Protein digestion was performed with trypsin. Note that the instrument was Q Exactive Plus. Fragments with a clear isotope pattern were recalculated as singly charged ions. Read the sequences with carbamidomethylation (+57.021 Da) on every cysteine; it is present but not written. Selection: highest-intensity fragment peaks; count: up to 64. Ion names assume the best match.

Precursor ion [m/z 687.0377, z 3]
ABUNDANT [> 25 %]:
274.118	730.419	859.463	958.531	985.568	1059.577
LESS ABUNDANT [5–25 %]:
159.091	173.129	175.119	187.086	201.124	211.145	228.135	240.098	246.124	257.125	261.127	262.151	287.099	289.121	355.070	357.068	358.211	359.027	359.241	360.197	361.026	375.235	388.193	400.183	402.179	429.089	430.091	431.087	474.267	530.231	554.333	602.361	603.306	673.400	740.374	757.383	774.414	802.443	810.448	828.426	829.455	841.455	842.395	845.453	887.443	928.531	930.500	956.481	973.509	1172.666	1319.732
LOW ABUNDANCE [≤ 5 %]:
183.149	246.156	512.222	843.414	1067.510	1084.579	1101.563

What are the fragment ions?
159.091 W immonium; 173.129 internal-TV-CO; 175.119 y1; 183.149 internal-PI-CO; 201.124 internal-TV; 211.145 internal-PI; 228.135 internal-NI; 246.124 a2; 257.125 internal-QGA; 262.151 y2; 274.118 b2; 358.211 y3-NH3; 375.235 y3; 402.179 b3; 512.222 b5-H2O; 530.231 b5; 602.361 y5; 673.400 y6; 730.419 y7; 740.374 b7; 841.455 y8-H2O; 859.463 y8; 887.443 b8; 958.531 y9; 1059.577 y10; 1101.563 b10; 1172.666 y11; 1319.732 y12

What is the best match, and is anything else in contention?
SWQGAPIFITVEGANILSR
ID confidence: 0.99

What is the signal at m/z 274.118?
For m/z 274.118, the assignment is b2: the first 2 residues (SW), charge 1+.

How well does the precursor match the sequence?
The theoretical m/z is 687.0372, which gives an error of +0.7 ppm.

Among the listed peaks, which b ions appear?
b2, b3, b5, b7, b8 and b10.

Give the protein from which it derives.
Acyl-coenzyme A dehydrogenase (fadE, A0A069QBH9), residues 489 to 507 (not unique: other genes encoding it, 5).